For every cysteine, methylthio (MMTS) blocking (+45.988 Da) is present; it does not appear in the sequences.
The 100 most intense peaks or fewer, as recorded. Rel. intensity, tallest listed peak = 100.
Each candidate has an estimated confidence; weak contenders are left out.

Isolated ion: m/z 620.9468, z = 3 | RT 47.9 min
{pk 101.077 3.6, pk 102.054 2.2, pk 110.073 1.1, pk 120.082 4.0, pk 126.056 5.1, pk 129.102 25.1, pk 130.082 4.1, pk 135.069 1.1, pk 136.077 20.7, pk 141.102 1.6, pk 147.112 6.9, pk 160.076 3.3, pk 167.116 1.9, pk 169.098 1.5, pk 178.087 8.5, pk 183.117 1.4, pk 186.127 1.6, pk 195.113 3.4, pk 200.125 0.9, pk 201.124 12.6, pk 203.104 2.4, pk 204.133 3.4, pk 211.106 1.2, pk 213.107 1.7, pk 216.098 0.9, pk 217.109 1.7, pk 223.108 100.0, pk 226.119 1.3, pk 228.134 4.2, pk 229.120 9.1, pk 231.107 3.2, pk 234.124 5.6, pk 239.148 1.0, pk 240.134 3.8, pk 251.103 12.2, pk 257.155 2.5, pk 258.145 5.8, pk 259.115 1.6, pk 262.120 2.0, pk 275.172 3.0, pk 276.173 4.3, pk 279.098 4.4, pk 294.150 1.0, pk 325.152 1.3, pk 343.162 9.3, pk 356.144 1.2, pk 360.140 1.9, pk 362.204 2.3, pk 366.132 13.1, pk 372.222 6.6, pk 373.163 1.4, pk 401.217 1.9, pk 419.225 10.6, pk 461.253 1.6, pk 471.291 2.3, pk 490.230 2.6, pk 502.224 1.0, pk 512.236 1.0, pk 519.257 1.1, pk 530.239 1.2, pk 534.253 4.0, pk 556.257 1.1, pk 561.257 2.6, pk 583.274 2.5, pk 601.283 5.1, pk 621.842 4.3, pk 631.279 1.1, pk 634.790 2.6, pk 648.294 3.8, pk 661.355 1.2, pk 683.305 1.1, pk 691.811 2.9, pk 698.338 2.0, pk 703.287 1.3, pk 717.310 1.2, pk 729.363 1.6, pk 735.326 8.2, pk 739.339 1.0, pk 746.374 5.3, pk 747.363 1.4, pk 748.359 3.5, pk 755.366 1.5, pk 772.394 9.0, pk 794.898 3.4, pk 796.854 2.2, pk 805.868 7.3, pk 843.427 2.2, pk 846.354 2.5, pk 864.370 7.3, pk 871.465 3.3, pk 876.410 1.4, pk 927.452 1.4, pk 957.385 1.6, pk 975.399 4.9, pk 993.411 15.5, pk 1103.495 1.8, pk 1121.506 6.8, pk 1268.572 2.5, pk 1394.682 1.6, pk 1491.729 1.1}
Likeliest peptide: SYDLNFKEESNDGSQK (high)
Elemental formula: C78H117N21O32
Precursor error: +0.7 ppm
Explained intensity: 71%
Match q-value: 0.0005
Precursor neutral mass: 1859.819 Da
Residues the ladder does not order: S1-Y2
Peaks accounted for: imm(E) 102.05 | imm(F) 120.08 | y1-H2O 129.10 | imm(Y) 136.08 | y1 147.11 | int. DL-CO 201.12 | int. SQ 216.10 | a2 223.11 | int. LN 228.13 | int. DL 229.12 | int. NF-CO 234.12 | b2 251.10 | y2-NH3 258.15 | y5-NH3++ 259.12 | int. NF 262.12 | y2 275.17 | int. FK 276.17 | int. YD 279.10 | int. DLN 343.16 | y3 362.20 | b3 366.13 | y4-H2O 401.22 | y4 419.23 | b8-H2O++ 490.23 | int. NFKE 519.26 | y5 534.25 | y10++ 561.26 | y11++ 634.79 | y6 648.29 | y12-NH3++ 683.31 | y12++ 691.81 | y7-H2O 717.31 | y7 735.33 | y13++ 748.36 | y14++ 805.87 | y8-H2O 846.35 | y8 864.37 | y9-H2O 975.40 | y9 993.41 | y10-H2O 1103.50 | y10 1121.51 | y11 1268.57

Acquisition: Sample source (organism): Solanum tuberosum. Lyophilized tuber tissue solubilized in ammonium bicarbonate/SDS, acetone precipitated, Lys-C and trypsin digested; nanoACQUITY BEH C18 nano-LC (5-35% acetonitrile, 180 min) coupled to Q Exactive, data-dependent MS/MS. Conditions of this sample: material: tuber tissue. The sample was digested using trypsin. Mass spectrometer: Q Exactive.